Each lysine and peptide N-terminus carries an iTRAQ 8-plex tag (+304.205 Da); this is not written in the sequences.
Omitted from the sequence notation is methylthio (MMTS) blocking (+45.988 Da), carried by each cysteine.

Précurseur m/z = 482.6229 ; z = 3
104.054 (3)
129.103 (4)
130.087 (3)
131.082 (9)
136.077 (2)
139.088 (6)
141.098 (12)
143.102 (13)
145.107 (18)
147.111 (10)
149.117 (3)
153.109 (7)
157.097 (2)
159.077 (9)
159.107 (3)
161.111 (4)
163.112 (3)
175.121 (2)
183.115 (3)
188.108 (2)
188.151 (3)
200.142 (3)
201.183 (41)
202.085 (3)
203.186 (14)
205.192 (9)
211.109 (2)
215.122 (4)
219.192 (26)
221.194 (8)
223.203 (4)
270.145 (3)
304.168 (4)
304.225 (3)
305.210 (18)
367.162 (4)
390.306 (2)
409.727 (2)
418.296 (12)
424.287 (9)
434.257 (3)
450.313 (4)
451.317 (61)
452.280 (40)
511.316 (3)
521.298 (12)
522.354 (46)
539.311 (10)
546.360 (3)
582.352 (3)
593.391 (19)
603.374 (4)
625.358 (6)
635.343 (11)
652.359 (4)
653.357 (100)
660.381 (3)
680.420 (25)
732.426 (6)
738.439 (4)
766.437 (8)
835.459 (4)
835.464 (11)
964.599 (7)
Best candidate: FSNISAAK [99%]
Modified residues: only the fixed ones
Formula: C51[13C]14H108N16[15N]2O18
Bonds covered: 7 of 7
Observed mass: 1444.847 Da
Fragment assignments: 131.082 is internal-SA-CO; 159.077 is internal-SA; 305.210 is whole tag; 424.287 is a1+; 451.317 is y1+; 452.280 is b1+; 511.316 is a2+; 521.298 is b2-H2O+; 522.354 is y2+; 539.311 is b2+; 593.391 is y3+; 625.358 is a3+; 635.343 is b3-H2O+; 653.357 is b3+; 680.420 is y4+; 738.439 is a4+; 766.437 is b4+; 835.459 is b5-H2O+

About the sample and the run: Sample source (organism): Homo sapiens. Conditions of this sample: strain: Calu-3; material: cells. The proteins were cleaved with trypsin. The data come from TripleTOF 5600.